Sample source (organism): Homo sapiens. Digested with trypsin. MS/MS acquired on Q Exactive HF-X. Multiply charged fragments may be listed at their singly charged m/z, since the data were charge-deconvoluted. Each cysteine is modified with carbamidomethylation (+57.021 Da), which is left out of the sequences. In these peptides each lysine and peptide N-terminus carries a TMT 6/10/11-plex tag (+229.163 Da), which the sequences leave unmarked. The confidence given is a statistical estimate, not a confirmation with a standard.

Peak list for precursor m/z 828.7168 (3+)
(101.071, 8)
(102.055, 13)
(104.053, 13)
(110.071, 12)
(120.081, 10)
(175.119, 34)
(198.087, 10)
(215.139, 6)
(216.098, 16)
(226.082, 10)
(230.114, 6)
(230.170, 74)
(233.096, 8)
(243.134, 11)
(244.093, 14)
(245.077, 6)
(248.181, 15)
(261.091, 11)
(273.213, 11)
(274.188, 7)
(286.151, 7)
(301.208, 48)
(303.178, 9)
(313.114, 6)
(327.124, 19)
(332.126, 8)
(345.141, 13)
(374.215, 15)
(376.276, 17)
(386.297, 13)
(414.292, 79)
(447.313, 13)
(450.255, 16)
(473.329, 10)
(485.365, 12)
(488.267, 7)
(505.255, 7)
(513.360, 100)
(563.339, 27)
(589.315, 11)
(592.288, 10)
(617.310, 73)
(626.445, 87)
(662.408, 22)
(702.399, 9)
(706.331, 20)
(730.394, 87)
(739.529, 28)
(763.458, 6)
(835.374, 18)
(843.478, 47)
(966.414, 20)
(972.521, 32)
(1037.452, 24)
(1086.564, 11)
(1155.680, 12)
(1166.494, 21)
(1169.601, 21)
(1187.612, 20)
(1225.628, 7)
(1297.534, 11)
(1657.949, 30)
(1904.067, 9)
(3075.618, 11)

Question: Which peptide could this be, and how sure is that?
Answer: GGSGELLENTMEAMENSMAQR, probability 0.99

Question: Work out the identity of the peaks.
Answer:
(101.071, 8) immonium Q
(102.055, 13) immonium E
(104.053, 13) immonium M
(110.071, 12) ?
(120.081, 10) ?
(175.119, 34) y1
(198.087, 10) ?
(215.139, 6) ?
(216.098, 16) ?
(226.082, 10) ?
(230.114, 6) ?
(230.170, 74) cleaved tag
(233.096, 8) ?
(243.134, 11) ?
(244.093, 14) ?
(245.077, 6) ?
(248.181, 15) ?
(261.091, 11) ?
(273.213, 11) ?
(274.188, 7) ?
(286.151, 7) y2-17
(301.208, 48) ?
(303.178, 9) y2
(313.114, 6) ?
(327.124, 19) ?
(332.126, 8) internal-MEA
(345.141, 13) internal-ENT
(374.215, 15) y3
(376.276, 17) ?
(386.297, 13) ?
(414.292, 79) ?
(447.313, 13) ?
(450.255, 16) ?
(473.329, 10) ?
(485.365, 12) ?
(488.267, 7) b4
(505.255, 7) y4
(513.360, 100) ?
(563.339, 27) ?
(589.315, 11) a5
(592.288, 10) y5
(617.310, 73) b5
(626.445, 87) ?
(662.408, 22) ?
(702.399, 9) a6
(706.331, 20) y6
(730.394, 87) b6
(739.529, 28) ?
(763.458, 6) ?
(835.374, 18) y7
(843.478, 47) b7
(966.414, 20) y8
(972.521, 32) b8
(1037.452, 24) y9
(1086.564, 11) b9
(1155.680, 12) ?
(1166.494, 21) y10
(1169.601, 21) b10-18
(1187.612, 20) b10
(1225.628, 7) ?
(1297.534, 11) y11
(1657.949, 30) ?
(1904.067, 9) ?
(3075.618, 11) ?

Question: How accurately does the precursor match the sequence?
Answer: Compared with the calculated m/z (828.7171), the error amounts to -0.3 ppm.

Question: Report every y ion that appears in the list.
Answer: y1, y2, y3, y4, y5, y6, y7, y8, y9, y10 and y11.

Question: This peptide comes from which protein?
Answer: Lysophospholipase D GDPD3 (GDPD3, Q7L5L3), residues 46 to 66.

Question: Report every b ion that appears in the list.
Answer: b4, b5, b6, b7, b8, b9 and b10.